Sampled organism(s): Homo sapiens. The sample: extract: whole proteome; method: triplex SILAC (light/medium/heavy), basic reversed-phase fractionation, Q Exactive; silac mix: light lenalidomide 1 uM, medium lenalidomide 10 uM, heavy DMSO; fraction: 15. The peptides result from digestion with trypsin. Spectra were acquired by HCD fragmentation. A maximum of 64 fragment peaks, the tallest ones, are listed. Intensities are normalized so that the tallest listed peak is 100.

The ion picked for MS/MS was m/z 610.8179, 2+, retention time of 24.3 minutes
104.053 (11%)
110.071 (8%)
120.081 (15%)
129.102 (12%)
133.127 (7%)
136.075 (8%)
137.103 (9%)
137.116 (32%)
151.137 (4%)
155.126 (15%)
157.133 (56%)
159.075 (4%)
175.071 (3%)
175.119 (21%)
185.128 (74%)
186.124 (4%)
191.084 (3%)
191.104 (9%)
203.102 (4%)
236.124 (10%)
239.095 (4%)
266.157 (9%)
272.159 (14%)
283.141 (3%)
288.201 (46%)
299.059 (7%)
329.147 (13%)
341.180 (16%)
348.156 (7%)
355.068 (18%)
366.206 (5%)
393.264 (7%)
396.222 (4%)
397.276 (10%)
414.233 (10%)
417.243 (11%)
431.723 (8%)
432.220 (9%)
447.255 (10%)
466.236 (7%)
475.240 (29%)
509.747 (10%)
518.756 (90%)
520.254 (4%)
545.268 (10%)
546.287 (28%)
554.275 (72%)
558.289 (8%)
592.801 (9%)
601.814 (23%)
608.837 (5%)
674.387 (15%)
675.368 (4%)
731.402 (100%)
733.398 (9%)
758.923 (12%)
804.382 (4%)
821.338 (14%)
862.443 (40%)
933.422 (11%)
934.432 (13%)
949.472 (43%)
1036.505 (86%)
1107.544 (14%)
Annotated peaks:
104.05,immonium M
157.13,a2
159.08,int AS
175.07,int SS
175.12,y1
185.13,b2
186.12,int GK
272.16,b3
288.20,y2
341.18,b4-18
366.21,y6^2+
417.24,y3
431.72,y7^2+
466.24,y8-18^2+
475.24,y8^2+
509.75,y9-18^2+
518.76,y9^2+
545.27,y10-18^2+
546.29,y4
554.28,y10^2+
601.81,parent-18^2+
674.39,y5
731.40,y6
804.38,b8
862.44,y7
933.42,b9
934.43,b9 isotope
949.47,y8
1036.51,y9
1107.54,y10
Match: LASSMGKEELR
Conf.: 0.99
Elemental formula: C50H89N15O18S
Monoisotopic mass: 1219.6231 Da
Mass error: -1.5 ppm
Intensity explained: 74%
Bond coverage: 10 of 10